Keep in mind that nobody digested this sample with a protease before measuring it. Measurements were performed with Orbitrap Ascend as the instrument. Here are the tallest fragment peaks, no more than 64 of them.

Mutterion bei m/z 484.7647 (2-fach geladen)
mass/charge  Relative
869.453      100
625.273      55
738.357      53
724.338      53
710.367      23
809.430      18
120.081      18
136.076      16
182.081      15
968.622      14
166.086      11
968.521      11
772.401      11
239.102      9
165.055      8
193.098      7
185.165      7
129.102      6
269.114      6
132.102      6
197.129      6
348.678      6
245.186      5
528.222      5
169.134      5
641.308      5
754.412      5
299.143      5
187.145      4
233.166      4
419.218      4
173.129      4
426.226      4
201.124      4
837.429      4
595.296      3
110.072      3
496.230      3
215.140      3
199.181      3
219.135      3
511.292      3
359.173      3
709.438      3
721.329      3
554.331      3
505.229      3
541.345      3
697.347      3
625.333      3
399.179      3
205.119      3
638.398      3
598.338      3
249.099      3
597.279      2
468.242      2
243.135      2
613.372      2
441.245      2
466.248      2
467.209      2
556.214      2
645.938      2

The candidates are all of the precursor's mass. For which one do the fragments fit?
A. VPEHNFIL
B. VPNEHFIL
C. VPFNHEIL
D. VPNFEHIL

Result: C, VPFNHEIL. Compare the matched b and y ions: 8 for A, 8 for B, 11 for C and 9 for D.

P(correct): 0.99
Labelled peaks: 869.45 y7; 625.27 PFNHE internal; 738.36 PFNHEI internal; 724.34 b6; 809.43 a7; 120.08 imm(F); 968.52 prec; 772.40 y6; 132.10 y1; 197.13 b2; 245.19 y2; 528.22 FNHE internal; 169.13 a2; 419.22 b7++; 426.23 y7-H2O++; 837.43 b7; 595.30 b5; 110.07 imm(H); 496.23 PFNH internal; 511.29 y4; 359.17 PFN internal; 625.33 y5; 399.18 FNH internal